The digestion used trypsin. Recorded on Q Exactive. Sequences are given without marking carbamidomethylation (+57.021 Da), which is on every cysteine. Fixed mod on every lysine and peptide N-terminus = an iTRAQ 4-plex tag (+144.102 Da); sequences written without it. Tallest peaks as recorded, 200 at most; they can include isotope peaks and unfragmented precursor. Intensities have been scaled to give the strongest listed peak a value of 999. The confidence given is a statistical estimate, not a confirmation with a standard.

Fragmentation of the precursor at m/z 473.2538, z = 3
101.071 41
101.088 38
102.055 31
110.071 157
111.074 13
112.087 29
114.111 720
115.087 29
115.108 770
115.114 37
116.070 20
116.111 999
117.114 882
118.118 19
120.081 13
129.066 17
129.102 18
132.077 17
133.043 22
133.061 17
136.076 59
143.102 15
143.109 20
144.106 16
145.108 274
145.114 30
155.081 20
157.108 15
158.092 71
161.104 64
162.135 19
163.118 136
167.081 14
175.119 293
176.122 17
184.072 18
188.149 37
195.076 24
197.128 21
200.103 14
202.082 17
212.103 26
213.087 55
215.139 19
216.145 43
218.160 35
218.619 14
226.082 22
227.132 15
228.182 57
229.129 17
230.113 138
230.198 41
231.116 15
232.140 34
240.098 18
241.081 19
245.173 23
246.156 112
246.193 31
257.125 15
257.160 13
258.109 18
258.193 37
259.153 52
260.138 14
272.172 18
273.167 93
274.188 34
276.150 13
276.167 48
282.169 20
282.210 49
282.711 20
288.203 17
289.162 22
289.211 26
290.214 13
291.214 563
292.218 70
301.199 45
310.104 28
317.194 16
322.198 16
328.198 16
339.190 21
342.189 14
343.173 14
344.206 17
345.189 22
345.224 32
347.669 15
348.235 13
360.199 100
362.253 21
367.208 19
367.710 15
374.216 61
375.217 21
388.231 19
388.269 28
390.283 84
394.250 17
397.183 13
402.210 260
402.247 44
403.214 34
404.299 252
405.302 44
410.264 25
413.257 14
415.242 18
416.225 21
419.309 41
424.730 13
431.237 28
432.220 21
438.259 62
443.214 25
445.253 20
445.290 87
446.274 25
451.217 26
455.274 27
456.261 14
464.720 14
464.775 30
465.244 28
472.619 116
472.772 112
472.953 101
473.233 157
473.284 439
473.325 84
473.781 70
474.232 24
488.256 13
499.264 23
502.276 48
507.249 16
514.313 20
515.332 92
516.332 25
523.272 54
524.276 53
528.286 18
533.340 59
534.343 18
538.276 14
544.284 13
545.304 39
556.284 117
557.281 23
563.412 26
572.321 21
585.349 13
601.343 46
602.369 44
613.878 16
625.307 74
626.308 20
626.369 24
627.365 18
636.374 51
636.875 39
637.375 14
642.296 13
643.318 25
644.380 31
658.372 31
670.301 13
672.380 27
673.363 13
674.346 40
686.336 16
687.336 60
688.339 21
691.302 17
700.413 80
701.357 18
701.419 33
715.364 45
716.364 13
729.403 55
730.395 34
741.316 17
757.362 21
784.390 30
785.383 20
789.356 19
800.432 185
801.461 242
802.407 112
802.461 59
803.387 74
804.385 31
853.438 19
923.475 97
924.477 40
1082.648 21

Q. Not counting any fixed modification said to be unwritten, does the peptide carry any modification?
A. No reportable modification.

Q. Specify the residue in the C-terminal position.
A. Lysine (K)

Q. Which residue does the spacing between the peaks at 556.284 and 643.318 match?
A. Difference 87.034, in line with serine (S) (residue mass 87.032).

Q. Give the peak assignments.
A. 291.214 -> y(1) | 404.299 -> y(2) | 533.340 -> y(3) | 273.167 -> b(1) | 402.210 -> b(2) | 499.264 -> b(3) | 556.284 -> b(4) | 643.318 -> b(5) | 757.362 -> b(6) | 274.188 -> y(1)-NH3 | 515.332 -> y(3)-H2O | 644.380 -> y(4)-NH3 | 322.198 -> y(4)-H2O(2+) | 538.276 -> b(4)-H2O | 625.307 -> b(5)-H2O | 245.173 -> a(1) | 374.216 -> a(2) | 528.286 -> a(4) | 101.071 -> imm(Q) | 102.055 -> imm(E) | 145.108 -> whole tag | 114.111 -> reporter ion | 115.108 -> reporter ion | 115.114 -> reporter ion | 116.111 -> reporter ion | 117.114 -> reporter ion | 118.118 -> reporter ion isotope | 292.218 -> y(1) isotope | 375.217 -> a(2) isotope | 403.214 -> b(2) isotope | 405.302 -> y(2) isotope | 516.332 -> y(3)-H2O isotope | 534.343 -> y(3) isotope | 626.308 -> b(5)-H2O isotope

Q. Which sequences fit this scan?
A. QEPGSNQEIK
Conf.: confident, 99%

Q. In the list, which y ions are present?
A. y1, y2 and y3.